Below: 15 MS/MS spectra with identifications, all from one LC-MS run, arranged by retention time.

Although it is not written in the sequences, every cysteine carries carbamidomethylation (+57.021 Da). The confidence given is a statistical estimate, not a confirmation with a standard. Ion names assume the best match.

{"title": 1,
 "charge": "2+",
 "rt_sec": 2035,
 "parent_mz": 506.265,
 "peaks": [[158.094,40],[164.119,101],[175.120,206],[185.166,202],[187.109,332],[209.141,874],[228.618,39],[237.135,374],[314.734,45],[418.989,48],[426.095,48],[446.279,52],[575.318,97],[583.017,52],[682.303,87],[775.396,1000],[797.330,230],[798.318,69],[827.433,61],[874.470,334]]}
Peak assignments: 175.12 is y1 +R, 446.28 is y4 +SIA, 575.32 is y5 +E, 775.40 is y7 +AE, 874.47 is y8 +V, 237.14 is b2 +HV, 158.09 is y1-NH3, 209.14 is a2
Putative peptide: HVAEESIAR
Assignment confidence: 99%
Backbone bonds with an ion: 5 of 8 | Organism: Ruegeria pomeroyi

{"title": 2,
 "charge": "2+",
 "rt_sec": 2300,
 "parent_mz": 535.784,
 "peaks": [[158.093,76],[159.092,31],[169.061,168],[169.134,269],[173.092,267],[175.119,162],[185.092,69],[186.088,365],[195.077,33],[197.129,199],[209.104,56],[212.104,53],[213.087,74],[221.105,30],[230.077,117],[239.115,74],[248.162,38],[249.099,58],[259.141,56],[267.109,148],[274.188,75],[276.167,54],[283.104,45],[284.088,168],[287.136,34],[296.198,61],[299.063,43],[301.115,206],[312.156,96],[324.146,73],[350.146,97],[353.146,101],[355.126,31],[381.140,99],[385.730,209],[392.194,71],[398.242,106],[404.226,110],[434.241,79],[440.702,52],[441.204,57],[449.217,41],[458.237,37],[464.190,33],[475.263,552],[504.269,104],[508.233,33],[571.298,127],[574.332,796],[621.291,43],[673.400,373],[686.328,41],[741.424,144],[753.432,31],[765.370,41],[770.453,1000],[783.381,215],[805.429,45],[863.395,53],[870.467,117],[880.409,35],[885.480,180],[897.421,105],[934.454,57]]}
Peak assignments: 175.12 is y1 +R, 276.17 is y2 +T, 404.23 is y3 +Q, 475.26 is y4 +A, 574.33 is y5 +V, 673.40 is y6 +V, 770.45 is y7 +P, 385.73 is y7++, 885.48 is y8 +D, 186.09 is b2 +AN, 301.12 is b3 +D, 259.14 is y2-NH3, 458.24 is y4-NH3, 753.43 is y7-NH3, 434.24 is y8-H2O++, 169.06 is b2-NH3, 283.10 is b3-H2O, 284.09 is b3-NH3, 381.14 is b4-NH3, 158.09 is a2, 169.13 is int PV-CO, 185.09 is int DP-CO, 197.13 is int PV, 213.09 is int DP, 230.08 is int ND, 296.20 is int PVV, 312.16 is int DPV, 398.24 is int VVAQ
Putative peptide: ANDPVVAQTR
Assignment confidence: 99%
Backbone bonds with an ion: 8 of 9 | Organism: Ruegeria pomeroyi
Apparently also in the isolation window: TANPDHWTK/2 at m/z 535.26, with 173.09 is b2, 248.16 is y2, 287.14 is b3, 571.30 is y4, 686.33 is y5, 783.38 is y6, 897.42 is y7

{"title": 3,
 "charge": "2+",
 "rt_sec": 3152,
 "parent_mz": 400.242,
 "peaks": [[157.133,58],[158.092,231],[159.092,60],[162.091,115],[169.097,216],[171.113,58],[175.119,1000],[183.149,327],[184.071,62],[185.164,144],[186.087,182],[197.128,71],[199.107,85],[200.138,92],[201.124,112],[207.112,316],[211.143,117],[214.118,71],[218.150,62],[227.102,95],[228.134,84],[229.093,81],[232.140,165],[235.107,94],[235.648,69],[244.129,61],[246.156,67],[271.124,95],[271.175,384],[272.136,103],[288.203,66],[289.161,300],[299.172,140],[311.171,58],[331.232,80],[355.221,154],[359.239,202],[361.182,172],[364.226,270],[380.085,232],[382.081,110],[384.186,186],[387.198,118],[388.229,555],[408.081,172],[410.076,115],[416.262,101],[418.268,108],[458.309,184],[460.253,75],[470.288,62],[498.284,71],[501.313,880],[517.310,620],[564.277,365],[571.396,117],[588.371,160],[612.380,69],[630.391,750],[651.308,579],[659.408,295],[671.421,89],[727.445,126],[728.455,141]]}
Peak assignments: 175.12 is y1 +R, 232.14 is y2 +G, 289.16 is y3 +G, 388.23 is y4 +V, 501.31 is y5 +L, 671.42 is y7 +GI, 186.09 is b3 +AGG, 299.17 is b4 +I, 272.14 is y3-NH3, 158.09 is a3, 271.18 is a4, 214.12 is int VGG, 228.13 is int GGI
Putative peptide: AGGILVGGR
Assignment confidence: 99%
Backbone bonds with an ion: 7 of 8 | Organism: Ruegeria pomeroyi

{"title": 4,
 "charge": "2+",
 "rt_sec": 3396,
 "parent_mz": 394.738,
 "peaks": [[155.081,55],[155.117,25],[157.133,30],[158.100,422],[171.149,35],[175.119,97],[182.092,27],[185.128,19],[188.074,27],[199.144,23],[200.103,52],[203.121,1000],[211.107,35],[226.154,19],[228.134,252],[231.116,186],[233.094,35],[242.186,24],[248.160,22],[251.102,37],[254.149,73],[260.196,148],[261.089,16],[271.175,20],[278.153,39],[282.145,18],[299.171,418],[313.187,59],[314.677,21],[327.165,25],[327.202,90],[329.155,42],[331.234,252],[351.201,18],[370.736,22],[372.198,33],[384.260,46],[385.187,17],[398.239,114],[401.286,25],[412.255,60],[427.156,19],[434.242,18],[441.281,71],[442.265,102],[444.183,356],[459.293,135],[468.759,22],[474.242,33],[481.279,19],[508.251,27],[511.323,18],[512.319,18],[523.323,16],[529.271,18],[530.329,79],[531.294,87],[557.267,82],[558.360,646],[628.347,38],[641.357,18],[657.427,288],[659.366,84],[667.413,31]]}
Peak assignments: 260.20 is y2 +LK, 331.23 is y3 +A, 459.29 is y4 +Q, 558.36 is y5 +V, 657.43 is y6 +V, 231.12 is b2 +MV, 242.19 is y2-H2O, 441.28 is y4-H2O, 442.27 is y4-NH3, 203.12 is a2, 157.13 is int AL-CO, 171.15 is int VV-CO, 185.13 is int AL, 199.14 is int VV, 200.10 is int QA, 228.13 is int VQ, 299.17 is int VQA, 313.19 is int QAL, 327.20 is int VVQ, 398.24 is int VVQA, 412.26 is int VQAL
Putative peptide: MVVQALK
Assignment confidence: 99%
Backbone bonds with an ion: 5 of 6 | Organism: Ruegeria pomeroyi

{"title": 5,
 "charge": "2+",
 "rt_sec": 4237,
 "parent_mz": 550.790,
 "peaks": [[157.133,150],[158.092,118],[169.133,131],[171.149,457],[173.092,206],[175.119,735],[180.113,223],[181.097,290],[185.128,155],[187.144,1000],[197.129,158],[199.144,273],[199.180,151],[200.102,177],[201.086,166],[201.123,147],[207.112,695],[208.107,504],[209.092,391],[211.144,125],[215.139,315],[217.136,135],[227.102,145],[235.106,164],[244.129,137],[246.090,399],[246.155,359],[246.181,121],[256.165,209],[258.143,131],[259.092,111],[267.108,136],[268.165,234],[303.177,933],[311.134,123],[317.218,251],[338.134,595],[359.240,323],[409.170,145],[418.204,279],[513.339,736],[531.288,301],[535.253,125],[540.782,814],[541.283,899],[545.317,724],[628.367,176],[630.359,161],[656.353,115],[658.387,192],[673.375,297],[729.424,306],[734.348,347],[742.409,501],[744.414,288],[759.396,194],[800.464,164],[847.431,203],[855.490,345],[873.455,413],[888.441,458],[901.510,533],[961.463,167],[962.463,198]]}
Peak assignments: 246.18 is y2 +VK, 317.22 is y3 +A, 513.34 is y5 +PV, 628.37 is y6 +D, 742.41 is y7 +N, 855.49 is y8 +L, 246.09 is b3 +GGM
Putative peptide: GGMLNDPVAVK
Assignment confidence: 90%
Backbone bonds with an ion: 6 of 10 | Organism: Ruegeria pomeroyi
Apparently also in the isolation window: QPEAQWLAR/2 at m/z 549.79, with 175.12 is y1, 246.16 is y2, 359.24 is y3, 545.32 is y4, 673.38 is y5, 744.41 is y6, 873.46 is y7

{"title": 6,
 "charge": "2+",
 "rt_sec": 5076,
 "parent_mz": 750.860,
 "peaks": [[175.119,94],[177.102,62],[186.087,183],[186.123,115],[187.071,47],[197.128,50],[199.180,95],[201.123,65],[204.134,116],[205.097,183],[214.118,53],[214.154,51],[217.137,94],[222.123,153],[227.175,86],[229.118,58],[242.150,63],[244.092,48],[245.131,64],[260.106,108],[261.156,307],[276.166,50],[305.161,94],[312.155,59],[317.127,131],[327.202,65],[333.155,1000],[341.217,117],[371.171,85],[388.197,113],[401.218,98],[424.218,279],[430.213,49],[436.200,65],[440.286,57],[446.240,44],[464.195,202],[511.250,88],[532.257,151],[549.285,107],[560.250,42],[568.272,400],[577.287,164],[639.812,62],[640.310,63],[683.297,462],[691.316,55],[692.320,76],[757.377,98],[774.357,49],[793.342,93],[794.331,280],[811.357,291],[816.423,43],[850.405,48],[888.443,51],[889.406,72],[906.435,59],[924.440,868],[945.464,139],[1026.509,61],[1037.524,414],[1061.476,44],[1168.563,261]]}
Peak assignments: 204.13 is y2 +GK, 261.16 is y3 +G, 424.22 is y4 +Y, 511.25 is y5 +S, 568.27 is y6 +G, 683.30 is y7 +D, 811.36 is y8 +Q, 924.44 is y9 +L, 1037.52 is y10 +I, 1168.56 is y11 +M, 205.10 is b2 +FG, 333.16 is b3 +Q, 464.20 is b4 +M, 186.12 is y2-H2O, 793.34 is y8-H2O, 794.33 is y8-NH3, 906.44 is y9-H2O, 639.81 is y12-H2O++, 560.25 is b5-NH3, 177.10 is a2, 305.16 is a3, 436.20 is a4, 186.09 is int GQ, 199.18 is int IL-CO, 214.15 is int LQ-CO, 217.14 is int MI-CO, 227.18 is int IL, 242.15 is int LQ, 244.09 is int QD, 245.13 is int MI, 260.11 is int QM, 317.13 is int GQM, 430.21 is int GQMI, 640.31 is y12-H2O++ M+1
Putative peptide: FGQMILQDGSYGGK
Assignment confidence: 99%
Backbone bonds with an ion: 11 of 13 | Organism: Ruegeria pomeroyi

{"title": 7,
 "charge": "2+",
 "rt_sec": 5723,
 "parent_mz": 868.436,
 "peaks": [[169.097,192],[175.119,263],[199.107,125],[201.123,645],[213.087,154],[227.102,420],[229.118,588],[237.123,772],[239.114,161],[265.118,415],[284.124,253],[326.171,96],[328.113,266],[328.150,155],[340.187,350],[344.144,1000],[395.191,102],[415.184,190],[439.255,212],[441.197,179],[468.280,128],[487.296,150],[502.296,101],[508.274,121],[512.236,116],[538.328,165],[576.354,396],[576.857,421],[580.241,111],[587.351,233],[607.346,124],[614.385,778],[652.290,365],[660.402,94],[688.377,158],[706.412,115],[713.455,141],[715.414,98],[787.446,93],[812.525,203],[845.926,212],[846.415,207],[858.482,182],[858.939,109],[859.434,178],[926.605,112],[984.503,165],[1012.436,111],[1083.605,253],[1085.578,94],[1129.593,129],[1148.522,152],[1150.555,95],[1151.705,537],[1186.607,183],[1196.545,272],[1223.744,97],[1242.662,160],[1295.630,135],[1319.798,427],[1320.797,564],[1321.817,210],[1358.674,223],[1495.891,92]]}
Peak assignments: 502.30 is y5, 688.38 is y6 +W, 787.45 is y7 +V, 858.48 is y8 +A, 1129.59 is y11 +PSS, 1186.61 is y12 +G, 1358.67 is y14 +GD, 265.12 is b2 +TY, 237.12 is a2, 859.43 is p-H2O++
Putative peptide: TYLGDGPSSAVWNGAIK
Assignment confidence: 99%
Backbone bonds with an ion: 8 of 16 | Organism: Ruegeria pomeroyi
Apparently also in the isolation window: DLDAPAPEIVVPELKK/2 at m/z 867.49, with 229.12 is b2, 344.14 is b3, 415.18 is b4, 512.24 is b5, 614.39 is y5, 713.46 is y6, 812.53 is y7, 1151.71 is y10, 1319.80 is y12

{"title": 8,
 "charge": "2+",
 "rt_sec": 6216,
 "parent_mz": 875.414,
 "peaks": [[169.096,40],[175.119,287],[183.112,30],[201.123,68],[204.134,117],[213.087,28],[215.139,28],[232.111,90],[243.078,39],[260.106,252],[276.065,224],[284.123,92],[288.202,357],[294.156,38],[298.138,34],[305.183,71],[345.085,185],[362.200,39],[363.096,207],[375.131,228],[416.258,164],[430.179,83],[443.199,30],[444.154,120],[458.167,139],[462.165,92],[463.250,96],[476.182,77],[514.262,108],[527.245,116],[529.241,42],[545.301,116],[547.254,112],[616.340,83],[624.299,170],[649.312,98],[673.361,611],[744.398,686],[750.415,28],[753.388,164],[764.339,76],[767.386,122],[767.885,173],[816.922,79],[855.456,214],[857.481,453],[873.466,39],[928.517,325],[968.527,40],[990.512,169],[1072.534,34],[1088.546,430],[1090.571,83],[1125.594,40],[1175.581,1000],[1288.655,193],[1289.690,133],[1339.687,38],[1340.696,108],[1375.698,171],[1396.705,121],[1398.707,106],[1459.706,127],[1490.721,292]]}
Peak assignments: 175.12 is y1 +R, 288.20 is y2 +L, 416.26 is y3 +Q, 545.30 is y4 +E, 616.34 is y5 +A, 673.36 is y6 +G, 744.40 is y7 +A, 857.48 is y8 +L, 928.52 is y9 +A, 1088.55 is y10 +C, 1175.58 is y11 +S, 1288.66 is y12 +L, 1375.70 is y13 +S, 1490.72 is y14 +D, 260.11 is b2 +VC, 375.13 is b3 +D, 462.17 is b4 +S, 444.15 is b4-H2O, 232.11 is a2, 183.11 is int SL-H2O, 201.12 is int SL, 276.07 is int CD, 345.09 is int CDS-H2O, 363.10 is int CDS, 476.18 is int CDSL
Putative peptide: VCDSLSCALAGAEQLR
Assignment confidence: 99%
Backbone bonds with an ion: 14 of 15 | Organism: Ruegeria pomeroyi
Apparently also in the isolation window: LREDILDLGQADGHVLIDGETGTGK/3 at m/z 874.78, with 204.13 is y2, 305.18 is y3, 362.20 is y4, 463.25 is y5, 514.26 is b4, 649.31 is y7, 764.34 is y8, 855.46 is b7, 990.51 is y10, 1339.69 is b12, 1396.71 is b13

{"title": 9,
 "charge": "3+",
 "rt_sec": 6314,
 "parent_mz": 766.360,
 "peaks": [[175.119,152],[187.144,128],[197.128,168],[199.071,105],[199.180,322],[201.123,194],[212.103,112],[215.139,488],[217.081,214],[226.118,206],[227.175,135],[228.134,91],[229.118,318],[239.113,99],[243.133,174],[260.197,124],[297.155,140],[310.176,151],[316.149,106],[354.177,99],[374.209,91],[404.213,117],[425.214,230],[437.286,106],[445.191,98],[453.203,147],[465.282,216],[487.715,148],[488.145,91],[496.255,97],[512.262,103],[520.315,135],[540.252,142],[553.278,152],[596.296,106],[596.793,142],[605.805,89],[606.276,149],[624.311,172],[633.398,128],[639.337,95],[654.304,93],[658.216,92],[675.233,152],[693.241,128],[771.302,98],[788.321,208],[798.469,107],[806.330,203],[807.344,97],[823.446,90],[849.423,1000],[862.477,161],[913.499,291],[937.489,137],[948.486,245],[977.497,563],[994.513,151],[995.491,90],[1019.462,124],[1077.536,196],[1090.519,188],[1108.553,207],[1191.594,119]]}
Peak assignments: 310.18 is y2 +YK, 496.26 is y3 +W, 553.28 is y4 +G, 624.31 is y5 +A, 849.42 is y7 +PQ, 425.21 is y7++, 948.49 is y8 +V, 1077.54 is y9 +E, 693.24 is b6, 806.33 is b7 +I, 212.10 is b2-H2O, 488.15 is b4-NH3, 675.23 is b6-H2O, 788.32 is b7-H2O, 297.16 is int PQA, 316.15 is int VSE, 354.18 is int PQAG, 445.19 is int SEVE, 540.25 is int PQAGW
Putative peptide: QTCDSTIVSEVEVPQAGWYK
Assignment confidence: 90%
Backbone bonds with an ion: 9 of 19 | Organism: Ruegeria pomeroyi
Apparently also in the isolation window: IITHPNFNGNTLDNDIM(+15.99)LIK/3 at m/z 767.06, with 227.18 is b2, 260.20 is y2, 465.28 is b4, 520.32 is y4, 633.40 is y5, 823.45 is b7, 937.49 is b8, 977.50 is y8, 994.51 is b9, 1108.55 is b10

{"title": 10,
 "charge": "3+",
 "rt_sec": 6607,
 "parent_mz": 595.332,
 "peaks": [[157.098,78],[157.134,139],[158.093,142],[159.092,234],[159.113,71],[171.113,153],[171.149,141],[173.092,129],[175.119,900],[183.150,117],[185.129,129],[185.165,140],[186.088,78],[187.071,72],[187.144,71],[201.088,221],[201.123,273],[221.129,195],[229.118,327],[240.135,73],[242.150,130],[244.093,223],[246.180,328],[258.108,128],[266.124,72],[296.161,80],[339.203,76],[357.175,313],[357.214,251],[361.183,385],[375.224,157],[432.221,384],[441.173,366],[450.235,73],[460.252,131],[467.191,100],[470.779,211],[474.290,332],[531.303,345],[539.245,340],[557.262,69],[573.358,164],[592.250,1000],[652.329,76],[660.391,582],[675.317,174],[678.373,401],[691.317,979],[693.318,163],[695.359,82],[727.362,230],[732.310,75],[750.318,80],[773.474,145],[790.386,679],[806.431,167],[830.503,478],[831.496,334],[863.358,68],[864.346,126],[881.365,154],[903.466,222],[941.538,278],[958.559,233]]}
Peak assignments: 246.18 is y2 +VK, 375.22 is y3 +E, 474.29 is y4 +V, 573.36 is y5 +V, 660.39 is y6 +S, 773.47 is y7 +L, 830.50 is y8 +G, 958.56 is y9 +Q, 201.09 is b2 +EA, 557.26 is b5 +LQD, 727.36 is b7 +IG, 357.21 is y3-H2O, 941.54 is y9-NH3, 470.78 is y9-H2O++, 296.16 is b3-H2O, 539.25 is b5-H2O, 652.33 is b6-H2O, 173.09 is a2, 357.18 is int LQD
Putative peptide: EALQDIGVQGLSVVEVK
Assignment confidence: 99%
Backbone bonds with an ion: 11 of 16 | Organism: Ruegeria pomeroyi

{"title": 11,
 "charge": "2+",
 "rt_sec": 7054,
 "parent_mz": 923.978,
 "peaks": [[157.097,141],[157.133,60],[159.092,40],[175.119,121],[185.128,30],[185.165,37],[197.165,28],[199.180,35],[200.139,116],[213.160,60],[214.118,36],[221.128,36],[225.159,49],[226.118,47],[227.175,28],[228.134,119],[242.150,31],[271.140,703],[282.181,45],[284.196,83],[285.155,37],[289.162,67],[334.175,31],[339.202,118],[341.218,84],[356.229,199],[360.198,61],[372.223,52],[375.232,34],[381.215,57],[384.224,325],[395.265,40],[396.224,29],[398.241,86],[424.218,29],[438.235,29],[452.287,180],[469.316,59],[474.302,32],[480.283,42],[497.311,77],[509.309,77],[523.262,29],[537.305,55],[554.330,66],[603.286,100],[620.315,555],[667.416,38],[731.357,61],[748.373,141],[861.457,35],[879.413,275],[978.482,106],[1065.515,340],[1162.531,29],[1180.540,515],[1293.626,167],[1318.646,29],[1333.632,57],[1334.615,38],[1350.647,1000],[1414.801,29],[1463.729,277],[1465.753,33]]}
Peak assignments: 175.12 is y1 +R, 289.16 is y2 +N, 360.20 is y3 +A, 523.26 is y4 +Y, 620.32 is y5 +P, 748.37 is y6 +Q, 879.41 is y7 +M, 978.48 is y8 +V, 1065.52 is y9 +S, 1180.54 is y10 +D, 1293.63 is y11 +I, 1350.65 is y12 +G, 1463.73 is y13 +L, 157.10 is b2 +GV, 271.14 is b3 +N, 384.22 is b4 +L, 497.31 is b5 +L, 554.33 is b6 +G, 667.42 is b7 +I, 603.29 is y5-NH3, 1162.53 is y10-H2O, 1333.63 is y12-NH3, 480.28 is b5-NH3, 537.31 is b6-NH3, 356.23 is a4, 469.32 is a5, 199.18 is int LL-CO, 200.14 is int NL-CO, 214.12 is int VN, 226.12 is int QP, 227.18 is int LL, 228.13 is int NL, 284.20 is int LLG, 341.22 is int NLL, 398.24 is int NLLG
Putative peptide: GVNLLGIDSVMQPYANR
Assignment confidence: 99%
Backbone bonds with an ion: 15 of 16 | Organism: Ruegeria pomeroyi

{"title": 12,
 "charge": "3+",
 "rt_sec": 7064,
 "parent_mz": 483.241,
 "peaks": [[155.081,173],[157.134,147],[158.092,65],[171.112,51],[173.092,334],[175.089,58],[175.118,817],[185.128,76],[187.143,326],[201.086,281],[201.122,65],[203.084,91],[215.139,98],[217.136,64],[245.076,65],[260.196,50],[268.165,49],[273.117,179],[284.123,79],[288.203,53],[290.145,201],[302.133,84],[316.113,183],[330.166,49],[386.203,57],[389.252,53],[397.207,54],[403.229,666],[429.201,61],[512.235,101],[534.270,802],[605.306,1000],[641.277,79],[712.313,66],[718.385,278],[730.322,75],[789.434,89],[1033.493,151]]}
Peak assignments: 175.12 is y1 +R, 290.15 is y2 +D, 403.23 is y3 +I, 534.27 is y4 +M, 605.31 is y5 +A, 718.39 is y6 +L, 789.43 is y7 +A, 1033.49 is y9 +DE, 201.09 is b2 +AE, 302.13 is b3 +T, 730.32 is b7, 158.09 is y1-NH3, 273.12 is y2-NH3, 386.20 is y3-NH3, 284.12 is b3-H2O, 397.21 is b4-H2O, 512.24 is b5-H2O, 641.28 is b6-H2O, 712.31 is b7-H2O, 173.09 is a2, 157.13 is int AL-CO, 175.09 is int AM-CO, 185.13 is int AL, 187.14 is int TL-CO, 203.08 is int AM, 215.14 is int TL, 245.08 is int DE, 316.11 is int DEA, 330.17 is int TLD
Putative peptide: AETLDEALAMIDR
Assignment confidence: 99%
Backbone bonds with an ion: 10 of 12 | Organism: Ruegeria pomeroyi

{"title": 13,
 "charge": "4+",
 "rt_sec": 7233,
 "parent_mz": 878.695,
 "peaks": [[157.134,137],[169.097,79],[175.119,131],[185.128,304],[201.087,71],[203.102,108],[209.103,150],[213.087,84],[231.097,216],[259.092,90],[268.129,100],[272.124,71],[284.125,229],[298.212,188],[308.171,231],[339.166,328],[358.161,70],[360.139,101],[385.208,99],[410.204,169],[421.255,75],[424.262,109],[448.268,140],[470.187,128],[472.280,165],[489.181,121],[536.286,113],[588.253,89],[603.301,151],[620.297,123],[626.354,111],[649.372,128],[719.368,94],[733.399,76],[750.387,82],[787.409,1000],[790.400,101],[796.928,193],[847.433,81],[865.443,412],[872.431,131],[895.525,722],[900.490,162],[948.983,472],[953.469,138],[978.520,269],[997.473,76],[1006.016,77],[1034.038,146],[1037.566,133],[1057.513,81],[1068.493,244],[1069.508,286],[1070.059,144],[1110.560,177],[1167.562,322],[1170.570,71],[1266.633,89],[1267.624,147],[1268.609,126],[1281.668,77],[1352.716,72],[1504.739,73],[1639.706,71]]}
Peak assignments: 472.28 is y4, 895.53 is y8, 448.27 is y8++, 1267.62 is y24++, 209.10 is b2 +AH, 308.17 is b3 +V, 421.26 is b4 +I, 536.29 is b5 +D, 649.37 is b6 +L, 865.44 is b8 +TD, 978.52 is b9 +L, 1504.74 is b15, 847.43 is b8-H2O, 1110.56 is b22-H2O++, 284.13 is int PAD, 470.19 is int PADAD
Putative peptide: AHVIDLTDLPADADGYVLGATETYDPPTKPLDK
Assignment confidence: 90%
Backbone bonds with an ion: 10 of 32 | Organism: Ruegeria pomeroyi

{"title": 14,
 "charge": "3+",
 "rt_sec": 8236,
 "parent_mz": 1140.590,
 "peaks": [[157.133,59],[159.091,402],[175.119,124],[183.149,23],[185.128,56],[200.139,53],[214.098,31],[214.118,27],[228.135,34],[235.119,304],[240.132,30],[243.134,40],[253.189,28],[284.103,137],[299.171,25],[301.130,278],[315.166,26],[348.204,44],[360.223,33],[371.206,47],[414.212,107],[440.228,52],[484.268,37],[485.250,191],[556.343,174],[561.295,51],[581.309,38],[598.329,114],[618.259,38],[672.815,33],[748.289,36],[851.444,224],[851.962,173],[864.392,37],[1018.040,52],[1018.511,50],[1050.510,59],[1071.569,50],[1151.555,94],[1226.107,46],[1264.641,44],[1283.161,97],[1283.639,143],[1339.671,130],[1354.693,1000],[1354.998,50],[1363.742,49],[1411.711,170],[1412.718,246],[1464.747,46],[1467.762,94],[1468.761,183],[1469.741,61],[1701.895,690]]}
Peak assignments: 175.12 is y1 +R, 561.30 is y5, 1354.69 is y14, 1467.76 is y15 +L, 1701.90 is y17 +PH, 851.44 is y17++, 1018.04 is y20++ +YAV, 1226.11 is y24++, 1283.16 is y25++ +N, 1339.67 is y26++ +I, 1411.71 is y28++ +GS, 185.13 is b2 +AI, 371.21 is b3 +W, 485.25 is b4 +N, 598.33 is b5 +L, 581.31 is b5-NH3, 1464.75 is b29-H2O++, 157.13 is a2, 200.14 is int NL-CO, 228.14 is int NL, 235.12 is int PH, 243.13 is int LE, 299.17 is int INA, 301.13 is int WN, 315.17 is int SIN, 348.20 is int PHL, 414.21 is int IWN, 159.09 is Imm-W
Putative peptide: AIWNLGSINADMVYAVPHLPGPGETLAASGLER
Assignment confidence: 90%
Backbone bonds with an ion: 13 of 32 | Organism: Ruegeria pomeroyi

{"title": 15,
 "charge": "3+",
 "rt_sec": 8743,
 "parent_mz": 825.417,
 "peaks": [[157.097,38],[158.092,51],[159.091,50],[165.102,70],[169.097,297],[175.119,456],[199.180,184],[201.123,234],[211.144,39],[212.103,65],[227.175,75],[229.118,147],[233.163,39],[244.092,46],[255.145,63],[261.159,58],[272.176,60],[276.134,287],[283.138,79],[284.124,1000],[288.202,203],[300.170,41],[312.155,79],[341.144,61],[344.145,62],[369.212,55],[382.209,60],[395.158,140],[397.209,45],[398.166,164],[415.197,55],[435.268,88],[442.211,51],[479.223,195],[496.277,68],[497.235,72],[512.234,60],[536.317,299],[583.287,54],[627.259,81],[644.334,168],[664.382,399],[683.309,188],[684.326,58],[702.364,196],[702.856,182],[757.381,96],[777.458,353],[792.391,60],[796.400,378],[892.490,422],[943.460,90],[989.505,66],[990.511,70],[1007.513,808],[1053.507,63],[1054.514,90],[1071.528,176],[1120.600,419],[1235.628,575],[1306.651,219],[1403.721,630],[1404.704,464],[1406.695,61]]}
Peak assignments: 175.12 is y1 +R, 288.20 is y2 +L, 435.27 is y3 +F, 536.32 is y4 +T, 664.38 is y5 +Q, 777.46 is y6 +L, 892.49 is y7 +D, 1007.51 is y8 +D, 1120.60 is y9 +I, 1235.63 is y10 +D, 1306.65 is y11 +A, 1403.72 is y12 +P, 702.36 is y12++, 989.51 is y16++, 792.39 is y21+++, 157.10 is b2 +VG, 382.21 is b5 +GPA, 497.24 is b6 +D, 683.31 is b7 +W, 796.40 is b8 +L, 943.46 is b9 +F, 1071.53 is b10 +Q, 158.09 is y1-NH3, 757.38 is y13-H2O++, 479.22 is b6-H2O, 1053.51 is b10-H2O, 1054.51 is b10-NH3, 169.10 is int PA, 201.12 is int DI-CO, 212.10 is int GGP, 229.12 is int DI, 233.16 is int LF-CO, 261.16 is int LF, 272.18 is int WL-CO, 276.13 is int FQ, 283.14 is int GGPA, 284.12 is int PAD, 300.17 is int WL, 341.14 is int GPAD, 344.15 is int DID, 397.21 is int PADI, 415.20 is int DWL, 512.23 is int PADID, 583.29 is int PADWL, 627.26 is int PADIDD, 159.09 is Imm-W
Putative peptide: VGGPADWLFQPADIDDLQTFLR
Assignment confidence: 99%
Backbone bonds with an ion: 19 of 21 | Organism: Ruegeria pomeroyi

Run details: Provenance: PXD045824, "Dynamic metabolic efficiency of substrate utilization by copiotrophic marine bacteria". Species in the dataset: Alteromonas macleodii and Ruegeria pomeroyi DSS-3. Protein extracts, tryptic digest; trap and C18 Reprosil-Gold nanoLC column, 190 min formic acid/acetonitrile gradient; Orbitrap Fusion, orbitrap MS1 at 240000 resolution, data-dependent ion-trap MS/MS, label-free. Conditions of this sample: strain: DSS-3; material: cells; medium: acetate. The sample was digested using trypsin. Instrument = Orbitrap Fusion.